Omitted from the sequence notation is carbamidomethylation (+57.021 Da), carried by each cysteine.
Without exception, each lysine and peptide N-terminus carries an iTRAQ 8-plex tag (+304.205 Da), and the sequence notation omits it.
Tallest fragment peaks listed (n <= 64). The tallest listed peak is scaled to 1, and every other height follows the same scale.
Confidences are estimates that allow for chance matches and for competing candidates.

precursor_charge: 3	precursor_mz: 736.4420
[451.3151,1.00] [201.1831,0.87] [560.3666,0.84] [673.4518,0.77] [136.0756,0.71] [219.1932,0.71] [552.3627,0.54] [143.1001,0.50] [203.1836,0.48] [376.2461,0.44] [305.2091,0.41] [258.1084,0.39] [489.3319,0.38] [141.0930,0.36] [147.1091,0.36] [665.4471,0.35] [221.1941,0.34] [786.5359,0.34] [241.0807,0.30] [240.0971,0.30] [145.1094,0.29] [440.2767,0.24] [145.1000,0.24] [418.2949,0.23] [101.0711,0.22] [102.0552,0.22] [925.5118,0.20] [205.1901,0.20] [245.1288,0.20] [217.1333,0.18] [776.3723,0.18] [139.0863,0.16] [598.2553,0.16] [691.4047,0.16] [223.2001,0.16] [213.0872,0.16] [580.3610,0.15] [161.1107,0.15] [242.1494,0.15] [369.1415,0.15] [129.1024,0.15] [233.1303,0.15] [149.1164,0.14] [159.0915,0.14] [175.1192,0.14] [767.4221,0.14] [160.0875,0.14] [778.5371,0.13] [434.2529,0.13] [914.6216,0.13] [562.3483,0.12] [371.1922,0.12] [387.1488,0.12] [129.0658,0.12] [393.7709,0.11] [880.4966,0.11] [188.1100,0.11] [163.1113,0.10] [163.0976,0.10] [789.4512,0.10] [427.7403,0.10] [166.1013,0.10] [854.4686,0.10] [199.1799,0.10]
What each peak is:
y(1)	451.3151
y(2)	552.3627
y(3)	665.4471
y(4)	778.5371
b(1)	376.2461
b(2)	489.3319
b(3)	560.3666
b(4)	673.4518
b(5)	786.5359
internal QEE-H2O	369.1415
internal LQE	371.1922
internal QEE	387.1488
imm(Q)	101.0711
imm(E)	102.0552
whole tag	305.2091
Top candidate: ALAILQEEQEIITK
ID confidence: near certain, 99%
Chemical formula: C85[13C]14H171N23[15N]2O30
Calculated monoisotopic mass: 2206.3034 Da
Matched intensity: 35%
Backbone bonds with an ion: 9 of 13
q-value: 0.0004
Source protein: ATP synthase F0 subunit B (MAE_06805, B3DF87)
Position in protein: 78-91
Taxon: Microcystis aeruginosa
Precursor neutral mass: 2206.304 Da

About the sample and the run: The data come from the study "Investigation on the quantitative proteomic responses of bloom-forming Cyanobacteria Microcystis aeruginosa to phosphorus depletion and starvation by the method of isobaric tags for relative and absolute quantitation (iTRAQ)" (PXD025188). The sample derives from Microcystis aeruginosa. The proteins underwent trypsin digestion. These are HCD spectra acquired on Q Exactive HF.